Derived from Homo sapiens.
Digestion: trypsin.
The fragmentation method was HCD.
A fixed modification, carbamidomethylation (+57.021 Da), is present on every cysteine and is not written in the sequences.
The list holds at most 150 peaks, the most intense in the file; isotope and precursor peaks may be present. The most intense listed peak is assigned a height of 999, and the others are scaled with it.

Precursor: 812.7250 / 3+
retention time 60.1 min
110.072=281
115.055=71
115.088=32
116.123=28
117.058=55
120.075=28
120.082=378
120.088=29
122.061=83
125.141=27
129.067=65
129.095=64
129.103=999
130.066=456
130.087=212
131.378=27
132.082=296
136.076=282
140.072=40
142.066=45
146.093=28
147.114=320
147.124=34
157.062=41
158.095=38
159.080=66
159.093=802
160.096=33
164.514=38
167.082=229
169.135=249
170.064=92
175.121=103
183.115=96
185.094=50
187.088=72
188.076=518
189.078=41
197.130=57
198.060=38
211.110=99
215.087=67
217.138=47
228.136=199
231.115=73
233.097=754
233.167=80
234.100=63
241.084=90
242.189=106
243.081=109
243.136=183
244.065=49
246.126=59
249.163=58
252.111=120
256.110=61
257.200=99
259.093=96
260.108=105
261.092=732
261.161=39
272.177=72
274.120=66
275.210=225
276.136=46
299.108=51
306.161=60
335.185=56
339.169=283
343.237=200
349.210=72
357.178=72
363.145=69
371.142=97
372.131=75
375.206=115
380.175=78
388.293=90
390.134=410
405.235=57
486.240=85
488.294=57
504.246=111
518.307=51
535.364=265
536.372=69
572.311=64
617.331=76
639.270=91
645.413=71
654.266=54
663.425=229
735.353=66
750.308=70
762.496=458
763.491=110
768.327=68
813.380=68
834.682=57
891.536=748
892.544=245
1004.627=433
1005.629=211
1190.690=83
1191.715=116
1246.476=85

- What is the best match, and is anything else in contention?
  #1 MEEMQQHNMSWIEVQFLKK - 0.99

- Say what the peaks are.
  y1: 147.11
y2: 275.21
y3: 388.29
y4: 535.36
y5: 663.43
y6: 762.50
y7: 891.54
y8: 1004.63
y9: 1190.69
b2: 261.09
b3: 390.13
b10: 1246.48
y1-18: 129.10
y1-17: 130.09
y2-18: 257.20
b2-18: 243.08
b3-18: 372.13
a2: 233.10
VQ internal: 228.14
FL-28 internal: 233.17
EE-18 internal: 241.08
LK internal: 242.19
IE internal: 243.14
SW-28 internal: 246.13
HN internal: 252.11
SW-18 internal: 256.11
EE internal: 259.09
MQ internal: 260.11
FL internal: 261.16
SW internal: 274.12
QF internal: 276.14
EVQ-18 internal: 339.17
EVQ internal: 357.18
VQF internal: 375.21
EVQF internal: 504.25
imm(H): 110.07
imm(F): 120.08
imm(W): 159.09
imm(W) 13C: 160.10
a2 13C: 234.10
y4 13C: 536.37
y7 13C: 892.54
y8 13C: 1005.63

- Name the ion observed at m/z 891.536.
  m/z 891.536 is identified as y7, representing the last 7 residues (EVQFLKK), charge 1+.

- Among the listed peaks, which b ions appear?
  b2, b3 and b10.

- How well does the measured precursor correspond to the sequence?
  Error +3.9 ppm vs. calculated m/z 812.7218.

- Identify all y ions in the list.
  y1, y2, y3, y4, y5, y6, y7, y8 and y9.